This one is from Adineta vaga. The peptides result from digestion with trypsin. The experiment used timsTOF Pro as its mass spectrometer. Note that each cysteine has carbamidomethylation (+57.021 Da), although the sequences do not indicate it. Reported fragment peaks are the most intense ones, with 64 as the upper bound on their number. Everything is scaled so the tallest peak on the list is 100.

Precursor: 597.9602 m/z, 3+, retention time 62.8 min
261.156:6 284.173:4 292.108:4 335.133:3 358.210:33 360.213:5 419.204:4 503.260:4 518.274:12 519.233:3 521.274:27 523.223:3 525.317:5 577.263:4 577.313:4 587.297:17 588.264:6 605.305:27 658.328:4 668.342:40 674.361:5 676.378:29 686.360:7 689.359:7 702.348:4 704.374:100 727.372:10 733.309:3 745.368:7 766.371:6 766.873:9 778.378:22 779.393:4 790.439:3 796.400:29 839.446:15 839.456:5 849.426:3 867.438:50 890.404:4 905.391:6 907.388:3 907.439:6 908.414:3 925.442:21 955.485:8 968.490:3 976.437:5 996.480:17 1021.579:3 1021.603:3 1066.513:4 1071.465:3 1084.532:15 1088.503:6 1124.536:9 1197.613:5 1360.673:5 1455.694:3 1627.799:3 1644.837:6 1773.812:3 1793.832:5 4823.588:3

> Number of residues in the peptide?
15 residues in total.

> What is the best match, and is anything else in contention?
DRFVSVYEQFYPGGK (confident)

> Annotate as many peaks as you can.
261.156 -> y3, 358.210 -> y4, 521.274 -> y5, 668.342 -> y6, 796.400 -> y7, 925.442 -> y8, 1088.503 -> y9, 419.204 -> b3, 518.274 -> b4, 605.305 -> b5, 704.374 -> b6, 867.438 -> b7, 996.480 -> b8, 1124.536 -> b9, 766.371 -> b12^2, 907.439 -> y8-H2O, 908.414 -> y8-NH3, 587.297 -> b5-H2O, 686.360 -> b6-H2O, 849.426 -> b7-H2O, 577.313 -> a5, 676.378 -> a6, 839.446 -> a7, 968.490 -> a8, 766.873 -> b12^2 M+1

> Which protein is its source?
EF-hand domain-containing protein (EDS130_LOCUS2983, A0A815Y5J9, Adineta ricciae), residues 52 to 66; the same sequence is also encoded elsewhere (other genes: 1).